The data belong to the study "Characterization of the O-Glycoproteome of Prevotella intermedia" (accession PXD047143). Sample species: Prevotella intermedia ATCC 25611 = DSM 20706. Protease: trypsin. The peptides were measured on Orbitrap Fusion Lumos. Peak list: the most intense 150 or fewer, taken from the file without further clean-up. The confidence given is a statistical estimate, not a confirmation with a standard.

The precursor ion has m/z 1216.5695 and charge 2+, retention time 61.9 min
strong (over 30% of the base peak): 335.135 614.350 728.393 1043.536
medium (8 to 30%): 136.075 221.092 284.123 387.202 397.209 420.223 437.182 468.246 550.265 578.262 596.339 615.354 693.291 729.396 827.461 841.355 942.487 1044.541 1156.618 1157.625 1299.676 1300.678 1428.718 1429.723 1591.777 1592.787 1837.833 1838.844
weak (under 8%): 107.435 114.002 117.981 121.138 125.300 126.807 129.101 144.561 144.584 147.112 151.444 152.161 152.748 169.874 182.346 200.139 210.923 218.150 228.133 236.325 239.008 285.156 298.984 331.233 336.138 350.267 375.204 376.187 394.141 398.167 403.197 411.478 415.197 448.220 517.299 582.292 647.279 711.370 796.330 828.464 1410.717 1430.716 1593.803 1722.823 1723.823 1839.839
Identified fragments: y1 = 147.11; y2 = 218.15; y3 = 331.23; y5 = 517.30; y6 = 614.35; y7 = 728.39; y8 = 827.46; y9 = 942.49; y10 = 1043.54; y11 = 1156.62; y12 = 1299.68; y13 = 1428.72; y14 = 1591.78; y15 = 1722.82; b2 = 221.09; b3 = 335.14; b4 = 448.22; b7 = 841.36; y1-H2O = 129.10; y2-H2O = 200.14; y6-H2O = 596.34; y7-NH3 = 711.37; y13-H2O = 1410.72; b5-NH3 = 578.26; b6-NH3 = 693.29; a4 = 420.22; int(NL) = 228.13; int(PGE) = 284.12; int(GNL) = 285.16; int(NLF) = 375.20; int(LFD) = 376.19; int(FDM) = 394.14; int(PGEL) = 397.21; int(NPGE) = 398.17; int(PGELA) = 468.25; immonium Y = 136.08; b3 isotope = 336.14; y6 isotope = 615.35; y7 isotope = 729.40; y8 isotope = 828.46; y10 isotope = 1044.54; y11 isotope = 1157.63; y12 isotope = 1300.68; y13 isotope = 1429.72; y13 2nd isotope = 1430.72; y14 isotope = 1592.79; y14 2nd isotope = 1593.80; y15 isotope = 1723.82
Best candidate: YGNLFDMYEE[Methyl]ITDVNPGELAK
ID confidence: high, 90%
Lower-ranked matches: n/a
Mods: methylation on E10
Share of listed intensity explained: 82%
Bonds covered: 17 of 20
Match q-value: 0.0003
Neutral mass: 2431.124 Da